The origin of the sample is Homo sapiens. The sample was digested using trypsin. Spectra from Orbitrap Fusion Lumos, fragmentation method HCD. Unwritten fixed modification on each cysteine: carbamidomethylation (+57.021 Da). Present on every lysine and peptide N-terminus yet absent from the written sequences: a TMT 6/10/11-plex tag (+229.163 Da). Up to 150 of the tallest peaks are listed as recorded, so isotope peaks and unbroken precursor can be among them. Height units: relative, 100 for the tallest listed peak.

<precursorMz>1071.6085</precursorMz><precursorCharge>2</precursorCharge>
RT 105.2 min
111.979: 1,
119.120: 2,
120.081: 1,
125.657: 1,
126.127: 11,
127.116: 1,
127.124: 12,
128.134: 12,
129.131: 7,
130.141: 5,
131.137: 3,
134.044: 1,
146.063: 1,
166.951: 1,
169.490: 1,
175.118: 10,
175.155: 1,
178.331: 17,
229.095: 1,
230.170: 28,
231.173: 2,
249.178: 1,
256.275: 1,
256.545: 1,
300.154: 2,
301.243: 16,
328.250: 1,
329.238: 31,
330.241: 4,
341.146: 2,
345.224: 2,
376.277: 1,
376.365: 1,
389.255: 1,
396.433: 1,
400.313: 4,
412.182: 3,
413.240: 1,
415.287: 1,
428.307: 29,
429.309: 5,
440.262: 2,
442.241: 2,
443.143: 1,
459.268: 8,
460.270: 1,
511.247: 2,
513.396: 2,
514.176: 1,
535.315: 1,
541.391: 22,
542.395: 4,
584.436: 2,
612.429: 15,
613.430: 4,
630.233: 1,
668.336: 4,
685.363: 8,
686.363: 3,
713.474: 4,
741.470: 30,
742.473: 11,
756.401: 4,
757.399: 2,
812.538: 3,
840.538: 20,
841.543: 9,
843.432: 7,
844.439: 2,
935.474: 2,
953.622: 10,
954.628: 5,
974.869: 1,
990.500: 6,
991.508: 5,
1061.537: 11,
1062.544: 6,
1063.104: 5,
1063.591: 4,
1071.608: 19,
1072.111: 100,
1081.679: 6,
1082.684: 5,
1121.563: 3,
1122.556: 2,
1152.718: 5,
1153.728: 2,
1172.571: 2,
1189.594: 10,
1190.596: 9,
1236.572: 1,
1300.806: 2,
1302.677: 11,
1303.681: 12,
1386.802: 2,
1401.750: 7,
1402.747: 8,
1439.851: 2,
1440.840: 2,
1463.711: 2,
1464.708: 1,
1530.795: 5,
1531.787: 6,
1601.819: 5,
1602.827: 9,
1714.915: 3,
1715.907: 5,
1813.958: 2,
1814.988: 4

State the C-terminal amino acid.
That is arginine (R).

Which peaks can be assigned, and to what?
175.118 = y1 +R, 345.224 = y3 +AV, 459.268 = y4 +N, 685.363 = y6 +PE, 756.401 = y7 +A, 843.432 = y8 +S, 990.500 = y9 +F, 1061.537 = y10 +A, 1189.594 = y11 +Q, 1302.677 = y12 +I, 1401.750 = y13 +V, 1530.795 = y14 +E, 1601.819 = y15 +A, 1714.915 = y16 +L, 329.238 = b1 +V, 428.307 = b2 +V, 541.391 = b3 +L, 612.429 = b4 +A, 741.470 = b5 +E, 840.538 = b6 +V, 953.622 = b7 +I, 1081.679 = b8 +Q, 1152.718 = b9 +A, 442.241 = y4-NH3, 668.336 = y6-NH3, 1172.571 = y11-NH3, 1439.851 = b12-H2O, 1440.840 = b12-NH3, 301.243 = a1, 400.313 = a2, 513.396 = a3, 584.436 = a4, 713.474 = a5, 1063.104 = precursor-NH3(2+), 1071.608 = precursor(2+), 300.154 = AEV internal, 341.146 = PEN internal, 412.182 = APEN internal, 413.240 = VLAE internal, 511.247 = PENAV internal, 120.081 = imm F, 230.170 = tag ion, 126.127 = tag reporter, 127.124 = tag reporter, 128.134 = tag reporter, 129.131 = tag reporter, 130.141 = tag reporter, 131.137 = tag reporter, 231.173 = tag ion 13C, 330.241 = b1 13C, 429.309 = b2 13C, 460.270 = y4 13C, 542.395 = b3 13C, 613.430 = b4 13C, 686.363 = y6 13C, 742.473 = b5 13C, 757.399 = y7 13C, 841.543 = b6 13C, 844.439 = y8 13C, 954.628 = b7 13C, 991.508 = y9 13C, 1062.544 = y10 13C, 1082.684 = b8 13C, 1153.728 = b9 13C, 1190.596 = y11 13C, 1303.681 = y12 13C, 1402.747 = y13 13C, 1531.787 = y14 13C, 1602.827 = y15 13C, 1715.907 = y16 13C

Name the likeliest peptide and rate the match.
1) VVLAEVIQAFSAPENAVR [confident, 99%]